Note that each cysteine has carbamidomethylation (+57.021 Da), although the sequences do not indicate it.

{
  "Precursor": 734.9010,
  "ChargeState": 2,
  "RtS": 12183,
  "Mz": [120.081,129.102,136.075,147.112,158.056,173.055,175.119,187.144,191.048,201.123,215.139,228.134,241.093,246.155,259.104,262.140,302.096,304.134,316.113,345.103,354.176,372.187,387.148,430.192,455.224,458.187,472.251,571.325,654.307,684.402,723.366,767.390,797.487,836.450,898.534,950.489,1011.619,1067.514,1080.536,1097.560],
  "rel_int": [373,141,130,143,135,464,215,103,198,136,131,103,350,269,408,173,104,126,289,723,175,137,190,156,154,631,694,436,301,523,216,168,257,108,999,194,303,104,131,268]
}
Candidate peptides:
1) [Carbamyl]-EGDLITLLVPEAR (confidence 0.99)
Formula: C64H109N17O22; Monoisotopic mass: 1467.7933 Da; Intensity explained: 56%; Backbone bonds with an ion: 9 of 12; From protein: BAR/IMD domain-containing adapter protein 2 (BAIAP2, Q9UQB8); Taxon: Homo sapiens; Measured neutral mass: 1467.787 Da; Residues the ladder does not order: G2-D3, L8-V9, P10-E11
Marked peaks: 175.119: y1; 246.155: y2; 472.251: y4; 684.402: y6; 797.487: y7; 898.534: y8; 1011.619: y9; 173.055: b1; 345.103: b3; 458.187: b4; 455.224: y4-NH3; 654.307: b6-H2O; 767.390: b7-H2O; 430.192: a4; 187.144: IT-CO internal; 215.139: IT internal

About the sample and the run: The sample was sourced from Homo sapiens. The sample: run type: fraction series; strain: HEK293; material: cells; dose: 250 µg peptide; fraction: 01. Protein digestion was performed with trypsin. Ions fragmented via HCD.